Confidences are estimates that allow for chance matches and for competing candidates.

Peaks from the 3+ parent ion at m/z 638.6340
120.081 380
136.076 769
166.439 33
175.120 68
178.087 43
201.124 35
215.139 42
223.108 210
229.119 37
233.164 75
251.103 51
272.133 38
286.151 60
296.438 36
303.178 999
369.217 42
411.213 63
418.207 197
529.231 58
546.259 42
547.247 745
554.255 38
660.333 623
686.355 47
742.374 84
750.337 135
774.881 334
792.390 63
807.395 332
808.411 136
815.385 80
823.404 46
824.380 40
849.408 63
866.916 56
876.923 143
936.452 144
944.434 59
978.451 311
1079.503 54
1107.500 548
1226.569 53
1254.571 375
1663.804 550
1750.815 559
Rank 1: YSDIRDVEEFLEDQR
Probability: 0.99
Modifications: none; Molecular formula: C82H124N22O31; Explained intensity: 88%; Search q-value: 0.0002; Residues whose order the peaks leave open: I4-D6
Marked peaks: {"immonium F": 120.081, "immonium Y": 136.076, "y1": 175.120, "DI-CO internal": 201.124, "a2": 223.108, "DI internal": 229.119, "b2": 251.103, "RD internal": 272.133, "y2-NH3": 286.151, "y2": 303.178, "y3": 418.207, "y4-H2O": 529.231, "y4": 547.247, "b9++": 554.255, "y5": 660.333, "b6": 750.337, "y12++": 774.881, "y6": 807.395, "y13-H2O++": 823.404, "b7": 849.408, "y14-H2O++": 866.916, "y7": 936.452, "b8": 978.451, "a9": 1079.503, "b9": 1107.500, "a10": 1226.569, "b10": 1254.571, "y13": 1663.804, "y14": 1750.815}

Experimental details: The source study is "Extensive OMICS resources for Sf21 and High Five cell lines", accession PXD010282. The study's record names Spodoptera frugiperda and Trichoplusia ni. Recorded for this sample: strain: High Five; material: cells; extract: tryptic peptides, high pH reversed-phase prefractionated; method: MaxQuant Andromeda peak list, HCD FTMS. Digestion: trypsin. The software merged each recognised isotope cluster into one peak at charge 1.